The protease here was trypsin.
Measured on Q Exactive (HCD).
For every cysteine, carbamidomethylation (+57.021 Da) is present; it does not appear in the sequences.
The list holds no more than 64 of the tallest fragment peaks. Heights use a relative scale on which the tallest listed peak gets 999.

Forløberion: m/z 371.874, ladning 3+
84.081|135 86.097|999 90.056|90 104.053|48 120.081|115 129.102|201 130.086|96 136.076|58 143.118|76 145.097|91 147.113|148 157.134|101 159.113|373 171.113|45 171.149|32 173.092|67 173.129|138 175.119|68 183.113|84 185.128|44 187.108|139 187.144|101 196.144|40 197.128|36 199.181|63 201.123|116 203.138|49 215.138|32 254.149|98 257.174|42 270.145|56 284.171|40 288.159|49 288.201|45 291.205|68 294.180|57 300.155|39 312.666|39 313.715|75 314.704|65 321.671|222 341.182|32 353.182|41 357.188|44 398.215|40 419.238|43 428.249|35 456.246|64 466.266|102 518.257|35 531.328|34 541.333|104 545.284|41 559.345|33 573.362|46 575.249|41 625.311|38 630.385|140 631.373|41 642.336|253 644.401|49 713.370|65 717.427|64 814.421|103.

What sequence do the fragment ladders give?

Neutral precursor mass: 1112.600 Da, from m/z 371.874 at charge 3+.

We read the y series from the C-terminus, starting from water plus a proton (19.018):
y1 147.113: +128.095 = K
y2 284.171: +137.058 = H
y3 398.215: +114.044 = N
y4 545.284: +147.069 = F
y5 642.336: +97.052 = P
y6 713.370: +71.034 = A
y7 814.421: +101.051 = T
Mass difference, last y ion to MH+: 299.19 = a gap of unknown composition

Partial sequence: [299.19 Da]TAPFNHK.

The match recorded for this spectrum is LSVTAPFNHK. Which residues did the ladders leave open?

299.19 Da is LSV, whose residues add up to 299.185.
Calculated mass 1112.598 Da; observed 1112.600 Da.

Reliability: very high
Matched peaks:
84.08: K-NH3 immonium
86.10: L/I immonium
120.08: F immonium
129.10: y1-H2O
130.09: y1-NH3
145.10: internal-TA-CO
147.11: y1
159.11: internal-SV-CO
173.09: internal-TA
173.13: a2
183.11: b2-H2O
187.11: internal-SV
201.12: b2
270.15: internal-TAP
284.17: y2
321.67: y5++
357.19: y6++
398.22: y3
545.28: y4
625.31: y5-NH3
642.34: y5
713.37: y6
814.42: y7